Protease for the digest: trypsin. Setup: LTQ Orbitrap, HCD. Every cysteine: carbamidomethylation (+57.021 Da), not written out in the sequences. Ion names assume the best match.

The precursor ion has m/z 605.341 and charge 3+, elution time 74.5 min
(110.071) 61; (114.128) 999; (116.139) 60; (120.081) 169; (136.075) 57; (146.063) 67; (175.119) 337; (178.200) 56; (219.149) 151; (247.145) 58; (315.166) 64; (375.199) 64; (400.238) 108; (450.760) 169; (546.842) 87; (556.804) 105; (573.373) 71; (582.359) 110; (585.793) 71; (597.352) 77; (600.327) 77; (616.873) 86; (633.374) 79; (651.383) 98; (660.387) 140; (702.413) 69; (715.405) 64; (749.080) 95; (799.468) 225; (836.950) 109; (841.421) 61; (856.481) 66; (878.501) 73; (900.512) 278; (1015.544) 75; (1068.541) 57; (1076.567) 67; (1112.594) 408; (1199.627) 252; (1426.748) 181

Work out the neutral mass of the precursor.
That works out to 1813.001 Da: (m/z − 1.00728) × 3.

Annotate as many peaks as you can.
175.119 is y1 +R; 573.373 is y4 +EK[Dimethyl]I; 400.238 is y6(2+) +PE; 900.512 is y7 +T; 450.760 is y7(2+); 556.804 is y9(2+) +PD; 1199.627 is y10 +S; 1426.748 is y13 +GGL; 836.950 is y15(2+) +FV; 702.413 is b7; 799.468 is b8 +P; 1015.544 is b10 +DT; 1112.594 is b11 +P; 114.128 is a1; 219.149 is internal FV-CO; 247.145 is internal FV; 315.166 is internal GGLS; 120.081 is F immonium

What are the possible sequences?
[Dimethyl]-IFVGGLSPDTPEEK[Dimethyl]IR
How sure: high

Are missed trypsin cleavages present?
None were missed.